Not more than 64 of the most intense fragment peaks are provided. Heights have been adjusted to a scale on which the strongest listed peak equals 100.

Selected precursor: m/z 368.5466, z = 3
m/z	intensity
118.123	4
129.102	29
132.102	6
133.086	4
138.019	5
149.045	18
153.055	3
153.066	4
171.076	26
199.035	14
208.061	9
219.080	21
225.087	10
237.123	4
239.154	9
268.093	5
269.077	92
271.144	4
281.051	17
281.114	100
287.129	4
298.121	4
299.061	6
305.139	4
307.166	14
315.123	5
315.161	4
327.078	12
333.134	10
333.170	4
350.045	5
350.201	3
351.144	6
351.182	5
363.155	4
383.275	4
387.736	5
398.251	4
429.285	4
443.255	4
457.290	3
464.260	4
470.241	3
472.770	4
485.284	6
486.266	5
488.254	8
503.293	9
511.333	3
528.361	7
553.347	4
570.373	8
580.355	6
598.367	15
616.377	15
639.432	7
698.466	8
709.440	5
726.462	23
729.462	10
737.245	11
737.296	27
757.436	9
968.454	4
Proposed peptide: DMKLLRQSL (confidence 99%)
Molecular formula: C47H86N14O14S
Calculated monoisotopic mass: 1102.6169 Da
Precursor mass error: +1.0 ppm
Explained intensity: 16%
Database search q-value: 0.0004
Taxon: Homo sapiens
Observed mass: 1102.618 Da
Order not shown by the fragments: D1-M2
Labelled peaks: 132.102 y(1); 503.293 y(4); 616.377 y(5); 729.462 y(6); 429.285 y(7) 2+; 488.254 b(4); 757.436 b(6); 443.255 b(7) 2+; 485.284 y(4)-H2O; 486.266 y(4)-NH3; 598.367 y(5)-H2O; 470.241 b(4)-H2O; 219.080 a(2)

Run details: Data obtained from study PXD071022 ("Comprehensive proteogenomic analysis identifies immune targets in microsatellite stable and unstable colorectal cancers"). The specimen is from Homo sapiens. Experimental condition: material: primary tumor tissue (colon); clinical group: colorectal signet ring cell carcinoma; extract: HLA class I peptides (W6/32 immunoprecipitation). Undigested sample; no protease applied. Mass spectrometer used: Orbitrap Ascend.